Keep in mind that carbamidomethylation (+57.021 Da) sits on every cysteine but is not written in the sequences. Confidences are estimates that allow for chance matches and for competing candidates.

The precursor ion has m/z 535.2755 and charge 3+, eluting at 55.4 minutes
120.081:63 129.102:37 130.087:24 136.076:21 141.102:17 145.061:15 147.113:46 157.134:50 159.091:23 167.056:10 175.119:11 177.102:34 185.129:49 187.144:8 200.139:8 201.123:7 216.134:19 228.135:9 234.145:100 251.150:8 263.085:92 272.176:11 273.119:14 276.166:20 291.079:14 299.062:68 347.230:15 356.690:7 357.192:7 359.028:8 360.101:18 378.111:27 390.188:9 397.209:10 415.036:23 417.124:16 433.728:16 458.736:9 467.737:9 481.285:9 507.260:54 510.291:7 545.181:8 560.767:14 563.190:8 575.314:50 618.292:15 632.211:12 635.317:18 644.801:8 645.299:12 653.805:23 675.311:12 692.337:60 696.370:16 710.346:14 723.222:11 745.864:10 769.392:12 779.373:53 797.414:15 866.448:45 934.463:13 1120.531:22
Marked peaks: y1 = 147.113, y2 = 234.145, y3 = 397.209, y4 = 510.291, y6 = 696.370, y7 = 797.414, y8 = 934.463, y8++ = 467.737, y10 = 1120.531, y10++ = 560.767, y11++ = 653.805, y12++ = 710.346, y13++ = 745.864, b2 = 185.129, y1-H2O = 129.102, y1-NH3 = 130.087, y2-H2O = 216.134, y8-H2O++ = 458.736, y11-H2O++ = 644.801, y11-NH3++ = 645.299, a2 = 157.134, int. LWG = 357.192, imm Y = 136.076, imm W = 159.091
Candidate sequences: {"LALWGEHTGQ(deam)LYSK": "95%"}
Modified residues: deamidation on Q10 | Molecular formula: C74H110N18O22 | Intensity explained: 38% | Bonds covered: 11 of 13 | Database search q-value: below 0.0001 | Neutral mass: 1602.805 Da | Order not shown by the fragments: G5-E6, G9-Q10

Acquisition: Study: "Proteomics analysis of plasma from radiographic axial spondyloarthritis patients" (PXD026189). Origin (species): Homo sapiens. Sample conditions: material: depleted plasma; time: baseline; treatment: none (pre-treatment); clinical group: axial spondyloarthritis, non-responder. Enzymatic digestion was performed using trypsin. Instrument of acquisition: Q Exactive HF.